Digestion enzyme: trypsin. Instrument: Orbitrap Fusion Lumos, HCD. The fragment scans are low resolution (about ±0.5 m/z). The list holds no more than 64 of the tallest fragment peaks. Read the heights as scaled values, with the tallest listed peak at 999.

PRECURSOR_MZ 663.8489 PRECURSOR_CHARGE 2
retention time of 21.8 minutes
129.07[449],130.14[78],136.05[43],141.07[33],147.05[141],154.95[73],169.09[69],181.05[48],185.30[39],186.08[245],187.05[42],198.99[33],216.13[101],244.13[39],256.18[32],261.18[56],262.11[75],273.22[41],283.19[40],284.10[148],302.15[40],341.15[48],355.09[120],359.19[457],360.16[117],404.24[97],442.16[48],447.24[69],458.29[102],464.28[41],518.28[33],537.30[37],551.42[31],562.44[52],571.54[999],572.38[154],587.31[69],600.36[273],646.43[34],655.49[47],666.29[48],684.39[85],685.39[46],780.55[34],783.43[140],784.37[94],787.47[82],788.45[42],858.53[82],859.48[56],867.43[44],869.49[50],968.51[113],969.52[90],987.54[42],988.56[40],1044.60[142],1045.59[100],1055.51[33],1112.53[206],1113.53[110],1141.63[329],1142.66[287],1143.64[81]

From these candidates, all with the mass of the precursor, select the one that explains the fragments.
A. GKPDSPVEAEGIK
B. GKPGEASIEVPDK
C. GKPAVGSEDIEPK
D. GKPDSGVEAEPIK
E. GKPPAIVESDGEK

B. Matches among the b and y ions: 8 for A, 15 for B, 7 for C, 6 for D and 6 for E.

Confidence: confident, 99%
Explained peaks:
147.05: y1
262.11: y2
359.19: y3
458.29: y4
587.31: y5
787.47: y7
858.53: y8
987.54: y9
1044.60: y10
1141.63: y11
571.54: y11 2+
186.08: b2
283.19: b3
869.49: b9
968.51: b10
129.07: y1-H2O
244.13: y2-H2O
341.15: y3-H2O
169.09: b2-NH3
360.16: y3 isotope
788.45: y7 isotope
859.48: y8 isotope
1045.59: y10 isotope
1142.66: y11 isotope